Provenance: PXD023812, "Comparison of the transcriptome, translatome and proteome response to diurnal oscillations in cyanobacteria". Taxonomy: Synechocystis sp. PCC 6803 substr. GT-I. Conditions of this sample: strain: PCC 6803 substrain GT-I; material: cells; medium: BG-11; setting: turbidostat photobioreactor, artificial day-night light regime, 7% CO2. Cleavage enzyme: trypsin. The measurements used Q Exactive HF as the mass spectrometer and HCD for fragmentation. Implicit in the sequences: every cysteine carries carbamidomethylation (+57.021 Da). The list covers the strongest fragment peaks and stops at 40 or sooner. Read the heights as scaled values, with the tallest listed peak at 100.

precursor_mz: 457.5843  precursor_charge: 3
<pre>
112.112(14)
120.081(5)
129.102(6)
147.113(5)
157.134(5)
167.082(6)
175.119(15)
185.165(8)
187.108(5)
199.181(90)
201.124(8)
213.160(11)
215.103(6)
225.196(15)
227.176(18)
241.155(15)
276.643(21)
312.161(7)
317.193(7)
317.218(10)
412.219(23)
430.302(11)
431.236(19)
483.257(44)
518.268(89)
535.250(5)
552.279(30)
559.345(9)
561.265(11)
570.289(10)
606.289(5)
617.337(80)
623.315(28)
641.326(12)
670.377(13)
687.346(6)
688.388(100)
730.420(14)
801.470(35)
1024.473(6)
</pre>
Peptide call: (+26)-ITGNASAIVSNAAR
P(correct): 90%
Modifications: an acetaldehyde adduct on the N-terminus | Mass error: -0.2 ppm | Intensity explained: 50% | Cleavages seen: 10 of 13 | Protein match: C-phycocyanin beta subunit (cpcB, Q54714) | Species: Synechocystis sp. | Order not fixed by the main ion series: I1-T2, G3-N4
Assignments: 175.119 y1 | 317.193 y3 | 431.236 y4 | 518.268 y5 | 617.337 y6 | 730.420 y7 | 241.155 b2 | 412.219 b4 | 483.257 b5 | 570.289 b6 | 641.326 b7 | 552.279 b6-H2O | 623.315 b7-H2O | 112.112 a1 | 213.160 a2 | 187.108 int. VS